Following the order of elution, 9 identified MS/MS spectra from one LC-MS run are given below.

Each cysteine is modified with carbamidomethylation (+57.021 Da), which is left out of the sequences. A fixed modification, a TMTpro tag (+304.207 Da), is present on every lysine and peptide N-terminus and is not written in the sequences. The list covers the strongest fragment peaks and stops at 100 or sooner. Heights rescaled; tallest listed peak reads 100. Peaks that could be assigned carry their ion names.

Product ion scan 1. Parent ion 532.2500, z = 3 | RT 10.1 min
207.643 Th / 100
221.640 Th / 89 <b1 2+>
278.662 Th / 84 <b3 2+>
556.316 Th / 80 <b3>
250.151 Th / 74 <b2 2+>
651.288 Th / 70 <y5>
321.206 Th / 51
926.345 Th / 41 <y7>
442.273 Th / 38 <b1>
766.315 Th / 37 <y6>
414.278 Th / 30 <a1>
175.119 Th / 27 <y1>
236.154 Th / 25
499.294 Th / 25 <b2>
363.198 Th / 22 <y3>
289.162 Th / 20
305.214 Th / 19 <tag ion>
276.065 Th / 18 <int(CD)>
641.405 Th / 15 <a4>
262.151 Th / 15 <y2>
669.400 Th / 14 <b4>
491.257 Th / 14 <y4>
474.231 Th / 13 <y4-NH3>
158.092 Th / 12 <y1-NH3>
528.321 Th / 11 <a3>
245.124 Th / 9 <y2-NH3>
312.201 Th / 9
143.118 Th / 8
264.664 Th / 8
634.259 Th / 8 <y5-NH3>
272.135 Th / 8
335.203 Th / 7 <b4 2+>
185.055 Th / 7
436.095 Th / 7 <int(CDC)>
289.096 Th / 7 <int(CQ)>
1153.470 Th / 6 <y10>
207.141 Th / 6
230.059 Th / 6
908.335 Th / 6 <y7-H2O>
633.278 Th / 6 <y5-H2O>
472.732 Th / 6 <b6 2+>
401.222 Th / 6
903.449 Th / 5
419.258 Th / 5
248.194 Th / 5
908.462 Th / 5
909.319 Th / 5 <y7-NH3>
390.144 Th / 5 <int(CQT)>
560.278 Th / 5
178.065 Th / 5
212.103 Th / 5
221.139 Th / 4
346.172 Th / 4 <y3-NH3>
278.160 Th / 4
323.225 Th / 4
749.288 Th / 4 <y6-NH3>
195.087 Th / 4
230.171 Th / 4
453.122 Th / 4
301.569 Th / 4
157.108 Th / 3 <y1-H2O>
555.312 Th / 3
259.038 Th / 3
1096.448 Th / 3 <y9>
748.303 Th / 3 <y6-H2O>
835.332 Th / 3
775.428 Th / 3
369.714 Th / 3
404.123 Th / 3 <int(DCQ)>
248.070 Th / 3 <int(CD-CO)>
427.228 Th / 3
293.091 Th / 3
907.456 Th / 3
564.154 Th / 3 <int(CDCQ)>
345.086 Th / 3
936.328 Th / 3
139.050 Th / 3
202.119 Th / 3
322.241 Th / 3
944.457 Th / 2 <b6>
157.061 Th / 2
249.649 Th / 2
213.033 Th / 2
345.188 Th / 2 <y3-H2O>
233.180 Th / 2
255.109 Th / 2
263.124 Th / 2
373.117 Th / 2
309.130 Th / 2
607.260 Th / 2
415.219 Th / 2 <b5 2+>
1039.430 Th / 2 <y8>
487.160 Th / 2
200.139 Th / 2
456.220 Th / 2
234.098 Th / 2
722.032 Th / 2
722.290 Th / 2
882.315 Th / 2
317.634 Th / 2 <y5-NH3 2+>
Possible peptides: {"HGGICDCQTSR": "near certain, 99%"}
Chemical formula: C56[13C]7H104N20[15N]2O22S2
Calculated monoisotopic mass: 1593.7312 Da
Intensity explained: 69%

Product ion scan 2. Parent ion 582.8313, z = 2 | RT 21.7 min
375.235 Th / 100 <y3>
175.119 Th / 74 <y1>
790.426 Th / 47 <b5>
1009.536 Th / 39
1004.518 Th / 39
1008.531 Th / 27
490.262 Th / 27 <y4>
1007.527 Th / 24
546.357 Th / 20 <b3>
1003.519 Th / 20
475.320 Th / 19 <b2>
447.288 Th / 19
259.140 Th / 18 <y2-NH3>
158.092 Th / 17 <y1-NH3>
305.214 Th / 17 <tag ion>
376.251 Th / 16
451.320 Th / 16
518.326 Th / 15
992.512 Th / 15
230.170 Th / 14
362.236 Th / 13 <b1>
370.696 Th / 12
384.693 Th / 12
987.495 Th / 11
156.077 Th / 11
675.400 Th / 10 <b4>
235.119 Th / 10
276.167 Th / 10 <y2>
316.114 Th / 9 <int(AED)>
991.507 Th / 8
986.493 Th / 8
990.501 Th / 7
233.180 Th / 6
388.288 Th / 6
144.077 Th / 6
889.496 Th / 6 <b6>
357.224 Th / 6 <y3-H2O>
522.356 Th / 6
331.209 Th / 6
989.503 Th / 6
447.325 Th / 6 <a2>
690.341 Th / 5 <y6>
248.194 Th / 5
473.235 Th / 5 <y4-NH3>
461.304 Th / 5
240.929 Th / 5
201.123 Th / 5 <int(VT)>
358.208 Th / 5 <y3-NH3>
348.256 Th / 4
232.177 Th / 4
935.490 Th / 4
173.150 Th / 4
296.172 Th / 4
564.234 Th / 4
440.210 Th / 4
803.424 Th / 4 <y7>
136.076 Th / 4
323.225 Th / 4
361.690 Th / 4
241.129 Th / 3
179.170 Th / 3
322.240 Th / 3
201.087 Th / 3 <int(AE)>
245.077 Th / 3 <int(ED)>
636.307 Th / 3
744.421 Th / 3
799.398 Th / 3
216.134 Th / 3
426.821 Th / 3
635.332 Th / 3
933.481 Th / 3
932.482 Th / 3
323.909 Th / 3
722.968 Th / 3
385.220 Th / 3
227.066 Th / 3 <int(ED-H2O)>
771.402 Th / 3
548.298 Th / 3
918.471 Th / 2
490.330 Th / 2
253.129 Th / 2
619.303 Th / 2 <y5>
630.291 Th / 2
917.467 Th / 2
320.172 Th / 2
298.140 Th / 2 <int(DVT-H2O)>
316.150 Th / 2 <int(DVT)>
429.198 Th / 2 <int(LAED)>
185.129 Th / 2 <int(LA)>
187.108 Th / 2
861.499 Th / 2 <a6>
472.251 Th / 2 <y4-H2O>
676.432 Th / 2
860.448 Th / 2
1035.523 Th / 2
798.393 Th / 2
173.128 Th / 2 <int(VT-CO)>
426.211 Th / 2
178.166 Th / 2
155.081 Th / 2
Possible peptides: {"GLAEDVTR": "near certain, 99%"}
Chemical formula: C43[13C]7H86N12[15N]2O17
Calculated monoisotopic mass: 1163.6471 Da
Intensity explained: 48%

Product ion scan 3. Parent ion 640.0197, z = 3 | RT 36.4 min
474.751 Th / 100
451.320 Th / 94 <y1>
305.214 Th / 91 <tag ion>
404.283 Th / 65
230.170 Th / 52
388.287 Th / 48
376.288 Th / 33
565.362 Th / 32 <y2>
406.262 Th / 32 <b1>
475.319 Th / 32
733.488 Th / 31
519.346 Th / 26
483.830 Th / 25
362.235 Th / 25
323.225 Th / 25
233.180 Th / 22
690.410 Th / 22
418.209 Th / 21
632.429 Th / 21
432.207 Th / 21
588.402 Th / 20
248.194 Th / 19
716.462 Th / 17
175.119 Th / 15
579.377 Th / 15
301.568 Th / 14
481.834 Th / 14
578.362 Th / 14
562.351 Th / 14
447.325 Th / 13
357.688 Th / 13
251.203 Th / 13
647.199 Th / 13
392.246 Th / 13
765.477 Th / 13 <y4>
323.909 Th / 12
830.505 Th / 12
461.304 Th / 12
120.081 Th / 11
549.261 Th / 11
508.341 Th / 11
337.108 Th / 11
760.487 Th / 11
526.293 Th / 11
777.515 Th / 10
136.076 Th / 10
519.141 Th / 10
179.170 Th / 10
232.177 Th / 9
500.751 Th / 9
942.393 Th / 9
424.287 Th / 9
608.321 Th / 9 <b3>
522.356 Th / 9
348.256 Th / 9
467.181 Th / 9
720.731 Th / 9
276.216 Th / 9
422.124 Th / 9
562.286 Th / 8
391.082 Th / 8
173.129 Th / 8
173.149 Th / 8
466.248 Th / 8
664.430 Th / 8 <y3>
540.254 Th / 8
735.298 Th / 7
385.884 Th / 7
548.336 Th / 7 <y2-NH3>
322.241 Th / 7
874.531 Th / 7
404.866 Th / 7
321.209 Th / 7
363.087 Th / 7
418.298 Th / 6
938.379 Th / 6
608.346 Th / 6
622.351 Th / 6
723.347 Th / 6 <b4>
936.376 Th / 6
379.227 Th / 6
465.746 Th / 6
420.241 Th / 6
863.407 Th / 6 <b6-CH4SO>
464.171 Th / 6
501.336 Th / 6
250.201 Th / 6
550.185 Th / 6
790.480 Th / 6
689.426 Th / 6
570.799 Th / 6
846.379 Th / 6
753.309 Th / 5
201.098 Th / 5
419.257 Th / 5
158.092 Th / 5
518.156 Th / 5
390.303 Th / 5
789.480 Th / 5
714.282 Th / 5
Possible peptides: {"TSDDM(+15.99)GLLTVNK": "very likely, 90%"}
Chemical formula: C69[13C]14H142N16[15N]4O28S
Calculated monoisotopic mass: 1917.0374 Da
Intensity explained: 19%

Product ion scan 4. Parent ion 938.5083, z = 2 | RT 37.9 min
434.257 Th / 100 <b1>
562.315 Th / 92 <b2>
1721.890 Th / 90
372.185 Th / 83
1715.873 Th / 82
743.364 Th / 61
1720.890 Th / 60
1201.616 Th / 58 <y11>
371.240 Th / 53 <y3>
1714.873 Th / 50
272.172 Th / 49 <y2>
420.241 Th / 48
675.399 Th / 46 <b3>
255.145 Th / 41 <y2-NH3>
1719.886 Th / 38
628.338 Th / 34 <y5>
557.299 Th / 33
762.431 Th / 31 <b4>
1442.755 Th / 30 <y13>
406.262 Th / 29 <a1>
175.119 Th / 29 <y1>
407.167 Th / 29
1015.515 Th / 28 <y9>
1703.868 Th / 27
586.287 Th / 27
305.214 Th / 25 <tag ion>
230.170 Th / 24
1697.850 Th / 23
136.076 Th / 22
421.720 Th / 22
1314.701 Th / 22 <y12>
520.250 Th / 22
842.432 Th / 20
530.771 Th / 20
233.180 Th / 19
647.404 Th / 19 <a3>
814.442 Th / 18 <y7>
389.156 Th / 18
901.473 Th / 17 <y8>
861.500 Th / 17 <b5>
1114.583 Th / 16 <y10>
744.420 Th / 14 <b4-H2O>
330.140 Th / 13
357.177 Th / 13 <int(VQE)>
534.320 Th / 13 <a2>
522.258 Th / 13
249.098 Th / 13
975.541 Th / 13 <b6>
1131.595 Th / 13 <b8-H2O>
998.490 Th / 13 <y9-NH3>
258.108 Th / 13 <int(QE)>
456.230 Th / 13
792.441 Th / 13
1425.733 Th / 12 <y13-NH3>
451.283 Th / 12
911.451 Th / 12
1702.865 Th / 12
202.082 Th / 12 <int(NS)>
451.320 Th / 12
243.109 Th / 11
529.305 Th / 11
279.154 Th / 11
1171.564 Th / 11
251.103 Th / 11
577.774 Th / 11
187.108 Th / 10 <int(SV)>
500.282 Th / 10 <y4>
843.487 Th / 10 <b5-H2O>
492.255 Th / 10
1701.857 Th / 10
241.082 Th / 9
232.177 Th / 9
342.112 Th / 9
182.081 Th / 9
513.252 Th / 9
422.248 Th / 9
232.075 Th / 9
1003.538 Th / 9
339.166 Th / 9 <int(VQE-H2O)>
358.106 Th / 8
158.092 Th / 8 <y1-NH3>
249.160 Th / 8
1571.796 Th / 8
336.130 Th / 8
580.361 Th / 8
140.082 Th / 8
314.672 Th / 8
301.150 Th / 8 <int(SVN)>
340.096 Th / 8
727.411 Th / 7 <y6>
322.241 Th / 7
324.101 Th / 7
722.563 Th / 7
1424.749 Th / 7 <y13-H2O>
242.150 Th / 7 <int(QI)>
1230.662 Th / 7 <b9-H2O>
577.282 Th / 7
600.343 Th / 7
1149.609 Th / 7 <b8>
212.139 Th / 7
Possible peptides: {"EQISVNSSVQEVPR": "near certain, 99%"}
Chemical formula: C73[13C]7H135N21[15N]2O28
Calculated monoisotopic mass: 1875.0022 Da
Intensity explained: 45%

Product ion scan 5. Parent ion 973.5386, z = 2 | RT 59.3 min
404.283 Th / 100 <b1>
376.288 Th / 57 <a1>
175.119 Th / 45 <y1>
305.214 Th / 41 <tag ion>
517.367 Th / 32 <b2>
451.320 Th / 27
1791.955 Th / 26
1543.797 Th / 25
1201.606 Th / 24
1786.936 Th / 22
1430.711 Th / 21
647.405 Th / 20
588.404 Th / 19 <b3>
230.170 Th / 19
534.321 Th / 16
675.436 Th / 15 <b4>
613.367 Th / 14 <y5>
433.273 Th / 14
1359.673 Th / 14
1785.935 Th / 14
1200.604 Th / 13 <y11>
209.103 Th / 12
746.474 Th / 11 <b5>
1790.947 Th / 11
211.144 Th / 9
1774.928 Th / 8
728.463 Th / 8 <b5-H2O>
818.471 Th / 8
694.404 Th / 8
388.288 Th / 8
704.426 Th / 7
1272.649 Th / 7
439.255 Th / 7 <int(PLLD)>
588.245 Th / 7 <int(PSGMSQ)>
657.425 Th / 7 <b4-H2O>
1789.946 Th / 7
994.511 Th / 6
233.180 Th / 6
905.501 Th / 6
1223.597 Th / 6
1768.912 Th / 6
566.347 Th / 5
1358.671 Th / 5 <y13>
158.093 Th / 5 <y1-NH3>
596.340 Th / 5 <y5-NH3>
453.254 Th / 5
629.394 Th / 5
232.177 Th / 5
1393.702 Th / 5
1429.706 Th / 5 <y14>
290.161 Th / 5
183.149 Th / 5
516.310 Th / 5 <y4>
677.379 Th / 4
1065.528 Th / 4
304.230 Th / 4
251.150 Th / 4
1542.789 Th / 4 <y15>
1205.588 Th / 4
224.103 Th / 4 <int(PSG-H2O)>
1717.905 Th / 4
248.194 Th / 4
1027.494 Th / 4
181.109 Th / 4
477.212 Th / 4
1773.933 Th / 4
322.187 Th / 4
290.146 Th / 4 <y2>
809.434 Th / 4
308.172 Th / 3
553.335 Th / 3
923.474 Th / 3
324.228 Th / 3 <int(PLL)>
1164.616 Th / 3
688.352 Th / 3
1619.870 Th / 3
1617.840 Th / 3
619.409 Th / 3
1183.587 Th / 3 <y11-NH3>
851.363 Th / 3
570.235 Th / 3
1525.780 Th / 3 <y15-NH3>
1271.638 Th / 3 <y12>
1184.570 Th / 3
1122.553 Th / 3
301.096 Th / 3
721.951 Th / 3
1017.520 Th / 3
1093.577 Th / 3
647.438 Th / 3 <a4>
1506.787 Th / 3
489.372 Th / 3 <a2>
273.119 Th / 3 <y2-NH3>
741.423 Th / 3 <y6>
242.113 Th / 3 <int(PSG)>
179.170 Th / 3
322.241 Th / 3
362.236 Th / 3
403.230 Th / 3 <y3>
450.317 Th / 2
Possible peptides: {"VIASAPSGMSQPLLDR": "near certain, 99%"}
Chemical formula: C78[13C]7H145N21[15N]2O26S
Calculated monoisotopic mass: 1945.0627 Da
Intensity explained: 47%

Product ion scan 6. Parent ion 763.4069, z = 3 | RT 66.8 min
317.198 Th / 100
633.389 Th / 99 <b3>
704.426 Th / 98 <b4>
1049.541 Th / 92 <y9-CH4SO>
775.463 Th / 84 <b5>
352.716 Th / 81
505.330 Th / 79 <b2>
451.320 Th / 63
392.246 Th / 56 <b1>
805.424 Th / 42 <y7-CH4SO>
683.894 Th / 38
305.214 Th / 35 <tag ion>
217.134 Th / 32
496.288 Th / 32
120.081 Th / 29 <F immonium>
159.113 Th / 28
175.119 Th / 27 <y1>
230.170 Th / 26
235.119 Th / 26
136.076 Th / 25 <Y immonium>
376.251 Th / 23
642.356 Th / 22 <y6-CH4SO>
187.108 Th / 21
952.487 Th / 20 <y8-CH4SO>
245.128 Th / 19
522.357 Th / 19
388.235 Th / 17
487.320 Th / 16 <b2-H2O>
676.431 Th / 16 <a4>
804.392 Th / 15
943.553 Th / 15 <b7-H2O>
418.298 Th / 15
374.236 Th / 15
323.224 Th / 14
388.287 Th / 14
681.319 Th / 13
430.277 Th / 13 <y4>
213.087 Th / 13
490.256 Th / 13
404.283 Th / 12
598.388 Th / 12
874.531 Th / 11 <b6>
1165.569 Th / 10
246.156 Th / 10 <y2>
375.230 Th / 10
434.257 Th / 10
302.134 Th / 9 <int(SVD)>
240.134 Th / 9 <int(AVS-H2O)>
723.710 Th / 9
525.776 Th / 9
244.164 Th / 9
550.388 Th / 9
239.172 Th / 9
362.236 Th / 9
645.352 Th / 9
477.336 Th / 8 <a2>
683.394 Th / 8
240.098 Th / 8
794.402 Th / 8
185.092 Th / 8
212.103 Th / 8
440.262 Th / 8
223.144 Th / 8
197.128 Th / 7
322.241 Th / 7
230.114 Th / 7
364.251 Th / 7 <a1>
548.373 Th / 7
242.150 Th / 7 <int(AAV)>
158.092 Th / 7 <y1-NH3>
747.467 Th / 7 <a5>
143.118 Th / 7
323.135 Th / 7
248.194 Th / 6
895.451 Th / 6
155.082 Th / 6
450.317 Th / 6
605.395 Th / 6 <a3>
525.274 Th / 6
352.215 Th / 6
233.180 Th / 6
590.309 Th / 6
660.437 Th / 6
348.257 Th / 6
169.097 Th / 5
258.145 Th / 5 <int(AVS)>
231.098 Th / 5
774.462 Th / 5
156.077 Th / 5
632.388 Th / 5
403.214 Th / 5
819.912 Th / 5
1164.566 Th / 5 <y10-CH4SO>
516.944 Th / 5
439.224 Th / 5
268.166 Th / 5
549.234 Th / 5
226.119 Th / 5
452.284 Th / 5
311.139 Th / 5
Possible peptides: {"SIQAAVSVDPFYEM(+15.99)LAAR": "very likely, 90%"}
Chemical formula: C96[13C]7H163N23[15N]2O31S
Calculated monoisotopic mass: 2287.1843 Da
Intensity explained: 47%

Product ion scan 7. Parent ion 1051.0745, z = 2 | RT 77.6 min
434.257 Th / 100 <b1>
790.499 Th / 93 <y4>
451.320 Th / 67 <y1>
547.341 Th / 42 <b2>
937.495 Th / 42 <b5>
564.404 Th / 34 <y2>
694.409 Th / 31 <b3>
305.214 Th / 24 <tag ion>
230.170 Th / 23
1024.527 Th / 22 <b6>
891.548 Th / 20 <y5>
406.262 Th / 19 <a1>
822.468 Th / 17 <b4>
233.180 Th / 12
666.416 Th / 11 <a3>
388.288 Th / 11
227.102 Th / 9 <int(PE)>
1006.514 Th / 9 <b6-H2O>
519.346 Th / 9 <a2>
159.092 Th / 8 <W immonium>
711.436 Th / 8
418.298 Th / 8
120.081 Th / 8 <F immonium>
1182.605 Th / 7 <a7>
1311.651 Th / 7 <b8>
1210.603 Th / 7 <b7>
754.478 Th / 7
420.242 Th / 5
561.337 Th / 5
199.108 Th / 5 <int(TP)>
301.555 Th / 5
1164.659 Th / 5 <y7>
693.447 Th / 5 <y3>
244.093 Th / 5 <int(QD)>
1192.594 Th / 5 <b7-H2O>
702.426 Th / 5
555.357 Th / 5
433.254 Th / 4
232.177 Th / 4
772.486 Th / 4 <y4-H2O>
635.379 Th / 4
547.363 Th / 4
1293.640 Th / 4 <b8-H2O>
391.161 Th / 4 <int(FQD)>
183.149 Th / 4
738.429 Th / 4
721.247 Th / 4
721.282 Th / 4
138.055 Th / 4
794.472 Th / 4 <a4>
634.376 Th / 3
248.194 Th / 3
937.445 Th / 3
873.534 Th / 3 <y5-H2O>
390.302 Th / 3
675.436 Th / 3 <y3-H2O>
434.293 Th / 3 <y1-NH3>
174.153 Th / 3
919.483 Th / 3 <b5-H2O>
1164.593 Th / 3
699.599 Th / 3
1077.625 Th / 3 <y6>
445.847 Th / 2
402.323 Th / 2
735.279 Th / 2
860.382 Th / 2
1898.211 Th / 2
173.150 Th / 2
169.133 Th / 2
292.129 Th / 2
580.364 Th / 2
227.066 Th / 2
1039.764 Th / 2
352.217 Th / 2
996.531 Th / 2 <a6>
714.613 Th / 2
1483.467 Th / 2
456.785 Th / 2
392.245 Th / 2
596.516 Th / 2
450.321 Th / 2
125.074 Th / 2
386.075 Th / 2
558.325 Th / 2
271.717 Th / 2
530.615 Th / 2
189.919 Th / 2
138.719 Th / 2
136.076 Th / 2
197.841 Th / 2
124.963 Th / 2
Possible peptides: {"ELFQDSWTPELK": "near certain, 99%"}
Chemical formula: C85[13C]14H151N17[15N]4O28
Calculated monoisotopic mass: 2100.1389 Da
Intensity explained: 75%

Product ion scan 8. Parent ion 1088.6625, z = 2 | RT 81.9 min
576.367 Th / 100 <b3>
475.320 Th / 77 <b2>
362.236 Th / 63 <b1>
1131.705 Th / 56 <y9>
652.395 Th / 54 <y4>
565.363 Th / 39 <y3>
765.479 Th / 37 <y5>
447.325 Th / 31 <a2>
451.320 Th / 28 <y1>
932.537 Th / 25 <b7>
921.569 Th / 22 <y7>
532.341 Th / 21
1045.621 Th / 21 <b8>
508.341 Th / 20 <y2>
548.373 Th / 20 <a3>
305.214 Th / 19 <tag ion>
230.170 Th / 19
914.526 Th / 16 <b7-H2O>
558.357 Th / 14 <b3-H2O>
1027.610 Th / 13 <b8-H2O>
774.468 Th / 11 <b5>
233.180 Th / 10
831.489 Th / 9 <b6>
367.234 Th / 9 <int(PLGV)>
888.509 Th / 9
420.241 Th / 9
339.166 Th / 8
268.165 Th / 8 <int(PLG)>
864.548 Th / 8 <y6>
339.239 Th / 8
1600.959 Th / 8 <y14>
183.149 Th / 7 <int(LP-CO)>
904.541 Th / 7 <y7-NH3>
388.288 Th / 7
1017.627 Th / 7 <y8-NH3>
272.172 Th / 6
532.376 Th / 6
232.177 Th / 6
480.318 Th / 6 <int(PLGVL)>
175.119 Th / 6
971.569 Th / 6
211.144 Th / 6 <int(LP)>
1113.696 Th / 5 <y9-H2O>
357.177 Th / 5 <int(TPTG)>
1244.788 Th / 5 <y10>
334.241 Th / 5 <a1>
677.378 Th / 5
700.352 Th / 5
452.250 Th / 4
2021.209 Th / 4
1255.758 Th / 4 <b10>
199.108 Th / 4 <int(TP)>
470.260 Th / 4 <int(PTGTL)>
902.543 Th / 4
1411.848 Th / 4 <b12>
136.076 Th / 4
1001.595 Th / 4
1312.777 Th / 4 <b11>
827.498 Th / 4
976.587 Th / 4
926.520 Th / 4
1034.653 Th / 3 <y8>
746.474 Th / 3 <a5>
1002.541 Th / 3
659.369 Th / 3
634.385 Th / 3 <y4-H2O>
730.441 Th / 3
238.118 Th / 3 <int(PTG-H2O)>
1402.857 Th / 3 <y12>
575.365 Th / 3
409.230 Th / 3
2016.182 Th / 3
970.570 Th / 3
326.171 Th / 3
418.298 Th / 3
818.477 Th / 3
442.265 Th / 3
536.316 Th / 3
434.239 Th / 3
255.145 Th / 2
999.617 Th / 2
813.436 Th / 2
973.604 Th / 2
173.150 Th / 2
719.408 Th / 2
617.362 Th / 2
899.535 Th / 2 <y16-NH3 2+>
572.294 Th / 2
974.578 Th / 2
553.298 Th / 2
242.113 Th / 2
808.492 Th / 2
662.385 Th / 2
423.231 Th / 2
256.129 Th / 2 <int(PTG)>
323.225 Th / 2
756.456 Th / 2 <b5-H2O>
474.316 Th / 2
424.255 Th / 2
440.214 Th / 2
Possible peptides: {"GLTPTGTLPLGVLSGGK": "near certain, 99%"}
Chemical formula: C86[13C]14H172N20[15N]4O28
Calculated monoisotopic mass: 2175.3124 Da
Intensity explained: 77%

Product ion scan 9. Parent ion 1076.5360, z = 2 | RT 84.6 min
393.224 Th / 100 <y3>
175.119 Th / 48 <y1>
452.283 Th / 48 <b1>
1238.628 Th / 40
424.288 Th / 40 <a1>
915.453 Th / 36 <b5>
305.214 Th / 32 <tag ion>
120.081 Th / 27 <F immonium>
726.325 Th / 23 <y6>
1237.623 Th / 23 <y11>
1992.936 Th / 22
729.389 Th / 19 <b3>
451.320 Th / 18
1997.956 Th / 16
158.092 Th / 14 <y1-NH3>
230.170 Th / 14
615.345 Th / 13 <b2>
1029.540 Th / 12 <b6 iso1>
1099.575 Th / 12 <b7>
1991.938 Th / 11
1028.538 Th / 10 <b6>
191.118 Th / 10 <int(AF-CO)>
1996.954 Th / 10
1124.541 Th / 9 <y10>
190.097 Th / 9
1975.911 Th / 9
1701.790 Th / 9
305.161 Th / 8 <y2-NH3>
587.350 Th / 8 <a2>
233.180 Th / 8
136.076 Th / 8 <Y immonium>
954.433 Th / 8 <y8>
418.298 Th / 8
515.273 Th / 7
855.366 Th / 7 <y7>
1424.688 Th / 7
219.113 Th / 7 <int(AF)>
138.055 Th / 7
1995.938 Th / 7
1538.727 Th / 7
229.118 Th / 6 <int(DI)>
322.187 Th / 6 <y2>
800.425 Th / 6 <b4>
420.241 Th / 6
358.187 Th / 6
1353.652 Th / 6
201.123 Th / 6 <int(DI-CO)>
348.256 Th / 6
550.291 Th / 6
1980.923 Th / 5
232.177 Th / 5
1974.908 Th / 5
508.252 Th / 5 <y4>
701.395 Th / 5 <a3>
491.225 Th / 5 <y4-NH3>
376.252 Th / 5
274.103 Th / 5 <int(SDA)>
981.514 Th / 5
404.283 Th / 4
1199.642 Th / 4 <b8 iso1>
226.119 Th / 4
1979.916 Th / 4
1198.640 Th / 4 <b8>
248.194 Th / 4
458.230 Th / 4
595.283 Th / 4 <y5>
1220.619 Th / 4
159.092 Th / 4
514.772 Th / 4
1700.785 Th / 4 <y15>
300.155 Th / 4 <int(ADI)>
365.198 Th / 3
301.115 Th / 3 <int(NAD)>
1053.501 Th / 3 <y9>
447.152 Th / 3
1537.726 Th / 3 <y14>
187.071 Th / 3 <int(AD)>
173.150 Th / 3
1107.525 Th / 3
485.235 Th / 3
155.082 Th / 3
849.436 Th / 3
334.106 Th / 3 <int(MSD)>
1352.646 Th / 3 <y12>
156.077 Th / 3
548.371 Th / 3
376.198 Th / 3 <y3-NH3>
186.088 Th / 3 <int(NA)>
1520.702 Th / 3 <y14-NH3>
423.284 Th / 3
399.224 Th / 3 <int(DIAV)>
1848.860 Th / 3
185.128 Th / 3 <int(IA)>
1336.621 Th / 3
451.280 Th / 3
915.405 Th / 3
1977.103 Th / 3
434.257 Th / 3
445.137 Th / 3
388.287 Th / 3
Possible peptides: {"FYNADIAVVEMSDAFR": "near certain, 99%"}
Chemical formula: C91[13C]7H147N21[15N]2O29S
Calculated monoisotopic mass: 2151.0631 Da
Intensity explained: 64%

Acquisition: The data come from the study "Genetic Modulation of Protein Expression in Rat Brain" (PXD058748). The sample is from Rattus norvegicus. Sample details: material: whole brain. The digestion used trypsin. Instrument and fragmentation method: Orbitrap Fusion, HCD.